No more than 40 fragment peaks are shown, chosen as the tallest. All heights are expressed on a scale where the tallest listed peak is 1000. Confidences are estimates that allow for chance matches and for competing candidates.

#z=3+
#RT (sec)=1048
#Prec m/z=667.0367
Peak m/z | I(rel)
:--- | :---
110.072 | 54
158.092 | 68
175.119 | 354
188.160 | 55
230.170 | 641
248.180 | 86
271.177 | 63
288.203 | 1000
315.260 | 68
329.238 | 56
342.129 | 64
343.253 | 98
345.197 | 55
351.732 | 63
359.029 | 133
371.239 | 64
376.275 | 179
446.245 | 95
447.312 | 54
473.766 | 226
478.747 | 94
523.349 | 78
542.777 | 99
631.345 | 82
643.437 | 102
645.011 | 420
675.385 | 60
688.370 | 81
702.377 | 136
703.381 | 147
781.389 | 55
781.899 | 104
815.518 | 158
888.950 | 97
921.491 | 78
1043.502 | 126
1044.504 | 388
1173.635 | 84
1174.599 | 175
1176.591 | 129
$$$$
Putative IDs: {"[TMT6plex]-K[TMT6plex]N[Deamidated]EDISSQDFK[TMT6plex]": 0.50}
Identified fragments:
* 376.28 = y1
* 523.35 = y2
* 351.73 = b2++
* 473.77 = b4++
* 230.17 = tag ion

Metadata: Derived from Gallus gallus. Recorded for this sample: strain: specific-pathogen-free chicken; material: bursa of Fabricius; fraction: 5. Proteins were subjected to digestion with trypsin. MS instrument: Q Exactive Plus | fragmentation: HCD.